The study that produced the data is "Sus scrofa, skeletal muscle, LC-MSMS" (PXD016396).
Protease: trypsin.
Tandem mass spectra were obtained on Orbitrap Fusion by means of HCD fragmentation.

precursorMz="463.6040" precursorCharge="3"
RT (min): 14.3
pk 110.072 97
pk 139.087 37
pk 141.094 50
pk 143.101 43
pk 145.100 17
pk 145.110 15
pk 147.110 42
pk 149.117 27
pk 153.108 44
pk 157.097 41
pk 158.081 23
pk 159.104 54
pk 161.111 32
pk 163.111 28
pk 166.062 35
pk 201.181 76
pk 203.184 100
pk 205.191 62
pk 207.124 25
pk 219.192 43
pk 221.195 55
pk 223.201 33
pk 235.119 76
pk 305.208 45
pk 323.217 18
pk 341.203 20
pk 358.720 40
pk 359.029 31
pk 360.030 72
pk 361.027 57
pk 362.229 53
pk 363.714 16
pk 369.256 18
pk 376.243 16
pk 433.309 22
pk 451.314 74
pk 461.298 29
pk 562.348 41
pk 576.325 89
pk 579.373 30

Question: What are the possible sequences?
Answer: (itraq8)-GVDPHQK(itraq8) (0.99)

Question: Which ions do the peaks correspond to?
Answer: [(110.072, "Imm-H"), (305.208, "cleaved tag"), (358.720, "y3^2"), (362.229, "b1"), (433.309, "a2"), (451.314, "y1"), (461.298, "b2"), (562.348, "y2-NH3"), (576.325, "b3"), (579.373, "y2")]

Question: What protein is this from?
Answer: Myozenin-1 (MYOZ1, Q4PS85), residues 192 to 198.

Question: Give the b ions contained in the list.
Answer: b1, b2 and b3.

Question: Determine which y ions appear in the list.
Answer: y1, y2 and y3.

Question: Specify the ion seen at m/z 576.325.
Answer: The ion at m/z 576.325 is b3, corresponding to the first 3 residues (GVD), charge 1+.